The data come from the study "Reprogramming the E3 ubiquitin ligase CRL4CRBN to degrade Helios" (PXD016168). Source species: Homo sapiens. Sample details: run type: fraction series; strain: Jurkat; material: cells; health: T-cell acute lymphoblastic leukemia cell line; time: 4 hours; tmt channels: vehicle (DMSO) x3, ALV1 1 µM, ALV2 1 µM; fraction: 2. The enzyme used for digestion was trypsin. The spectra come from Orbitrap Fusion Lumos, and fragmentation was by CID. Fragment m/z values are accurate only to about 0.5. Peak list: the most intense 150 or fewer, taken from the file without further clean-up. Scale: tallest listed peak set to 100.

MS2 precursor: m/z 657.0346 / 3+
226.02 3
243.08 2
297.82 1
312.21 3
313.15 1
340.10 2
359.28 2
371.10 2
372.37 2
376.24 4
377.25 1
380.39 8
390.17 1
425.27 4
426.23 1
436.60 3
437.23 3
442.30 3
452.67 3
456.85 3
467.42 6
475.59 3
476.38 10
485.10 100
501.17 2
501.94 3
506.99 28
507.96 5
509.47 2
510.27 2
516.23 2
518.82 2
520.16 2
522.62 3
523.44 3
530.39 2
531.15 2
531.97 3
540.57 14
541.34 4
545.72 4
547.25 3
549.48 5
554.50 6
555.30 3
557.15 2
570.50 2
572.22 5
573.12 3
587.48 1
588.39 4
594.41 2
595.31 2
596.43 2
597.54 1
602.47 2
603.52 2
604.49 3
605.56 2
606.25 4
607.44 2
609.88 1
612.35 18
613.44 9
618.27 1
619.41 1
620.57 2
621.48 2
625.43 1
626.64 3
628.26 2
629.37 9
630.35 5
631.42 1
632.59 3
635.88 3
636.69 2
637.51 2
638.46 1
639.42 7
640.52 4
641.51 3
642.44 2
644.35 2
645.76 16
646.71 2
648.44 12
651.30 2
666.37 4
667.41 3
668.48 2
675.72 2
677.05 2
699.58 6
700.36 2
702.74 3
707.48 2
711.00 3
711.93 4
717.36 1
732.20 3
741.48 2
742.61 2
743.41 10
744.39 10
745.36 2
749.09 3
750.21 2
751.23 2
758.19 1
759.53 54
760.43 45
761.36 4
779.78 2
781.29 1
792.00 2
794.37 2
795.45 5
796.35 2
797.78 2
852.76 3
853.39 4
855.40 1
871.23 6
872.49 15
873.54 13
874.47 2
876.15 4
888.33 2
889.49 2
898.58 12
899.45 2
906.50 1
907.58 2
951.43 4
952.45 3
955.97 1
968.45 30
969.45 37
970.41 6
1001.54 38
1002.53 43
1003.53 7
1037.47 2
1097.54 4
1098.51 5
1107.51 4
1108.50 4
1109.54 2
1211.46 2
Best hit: [TMT6plex]-PLTAFLEPQNGFLHR (confidence 99%)
Mods: a TMT 6/10/11-plex tag on the N-terminus
Molecular formula: C89[13C]4H142N23[15N]O23
Theoretical neutral mass: 1968.0784 Da
Precursor mass error: +1.8 ppm
Matched intensity: 37%
Backbone bonds with an ion: 10 of 14
Source protein: Ras-responsive element-binding protein 1 (RREB1, Q92766)
Species: Homo sapiens
Observed mass: 1968.082 Da
Order taken from the database: P1-A4, H14-R15
Fragment annotation: 312.21 y(2), 425.27 y(3), 426.23 y(3) isotope, 476.38 y(8)-NH3²⁺, 485.10 y(8)²⁺, 572.22 y(4), 573.12 y(4) isotope, 612.35 b(4), 613.44 b(4) isotope, 629.37 y(5), 630.35 y(5) isotope, 743.41 y(6), 759.53 b(5), 872.49 b(6), 968.45 y(8), 1001.54 b(7), 1097.54 y(9), 1098.51 b(8)